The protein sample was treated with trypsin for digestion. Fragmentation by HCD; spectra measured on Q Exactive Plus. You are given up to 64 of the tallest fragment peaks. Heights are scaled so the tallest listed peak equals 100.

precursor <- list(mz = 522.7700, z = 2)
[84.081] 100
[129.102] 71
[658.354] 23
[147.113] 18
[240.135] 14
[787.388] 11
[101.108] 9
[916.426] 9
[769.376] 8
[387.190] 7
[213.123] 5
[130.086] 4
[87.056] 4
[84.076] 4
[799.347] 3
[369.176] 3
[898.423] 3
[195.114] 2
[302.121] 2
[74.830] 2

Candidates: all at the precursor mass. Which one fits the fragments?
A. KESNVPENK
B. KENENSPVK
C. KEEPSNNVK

KEEPSNNVK, candidate C. Matched b and y ions by option: 4 for A, 5 for B and 7 for C.

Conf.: 99%
Fragment matches:
| m/z | ion |
|---|---|
| 84.081 | imm(K-NH3) |
| 87.056 | imm(N) |
| 101.108 | a1 |
| 129.102 | y1-H2O |
| 130.086 | y1-NH3 |
| 147.113 | y1 |
| 240.135 | b2-H2O |
| 369.176 | b3-H2O |
| 387.190 | b3 |
| 658.354 | y6 |
| 769.376 | y7-H2O |
| 787.388 | y7 |
| 799.347 | b7 |
| 898.423 | b8 |
| 916.426 | y8 |